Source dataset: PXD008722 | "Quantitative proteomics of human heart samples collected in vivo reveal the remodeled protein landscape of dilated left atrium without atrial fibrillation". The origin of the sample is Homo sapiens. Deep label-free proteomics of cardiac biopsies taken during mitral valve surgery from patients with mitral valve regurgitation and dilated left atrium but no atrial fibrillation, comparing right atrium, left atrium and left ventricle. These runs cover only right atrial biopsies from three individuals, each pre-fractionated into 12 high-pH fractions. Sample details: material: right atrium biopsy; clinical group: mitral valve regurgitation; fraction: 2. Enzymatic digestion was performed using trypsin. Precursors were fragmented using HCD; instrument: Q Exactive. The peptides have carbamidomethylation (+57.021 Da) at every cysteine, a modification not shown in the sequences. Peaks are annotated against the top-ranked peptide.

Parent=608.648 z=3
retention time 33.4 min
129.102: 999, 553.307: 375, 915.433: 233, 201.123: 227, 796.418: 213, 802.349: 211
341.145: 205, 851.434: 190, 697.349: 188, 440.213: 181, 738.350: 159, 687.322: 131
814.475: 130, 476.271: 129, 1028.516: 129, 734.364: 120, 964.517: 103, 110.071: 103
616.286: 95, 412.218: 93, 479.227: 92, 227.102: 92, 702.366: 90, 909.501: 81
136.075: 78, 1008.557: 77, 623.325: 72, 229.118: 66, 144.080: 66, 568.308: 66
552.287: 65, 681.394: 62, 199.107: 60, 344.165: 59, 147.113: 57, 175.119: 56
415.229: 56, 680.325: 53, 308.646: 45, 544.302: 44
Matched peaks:
* 147.11 = y1
* 479.23 = y4
* 616.29 = y5
* 308.65 = y5^2
* 687.32 = y6
* 344.17 = y6^2
* 802.35 = y7
* 915.43 = y8
* 1028.52 = y9
* 734.36 = y13^2
* 229.12 = b2
* 697.35 = b6
* 796.42 = b7
* 909.50 = b8
* 129.10 = y1-H2O
* 415.23 = y4-CH4SO
* 552.29 = y5-CH4SO
* 623.33 = y6-CH4SO
* 738.35 = y7-CH4SO
* 851.43 = y8-CH4SO
* 964.52 = y9-CH4SO
* 702.37 = y13-CH4SO^2
* 680.33 = b6-NH3
* 201.12 = a2
* 199.11 = PE-CO internal
* 227.10 = PE internal
* 341.15 = PEN internal
* 440.21 = PENV internal
* 110.07 = H immonium
Assignment: DLKPENVLLDAHM(ox)NAK 0.99
Modifications: oxidation on M13; Molecular formula: C78H130N22O26S; Calculated mass: 1822.9247 Da; Explained intensity: 79%; Neutral mass: 1822.922 Da; Order not fixed by the main ion series: D1-L2, P4-N6, M13-A15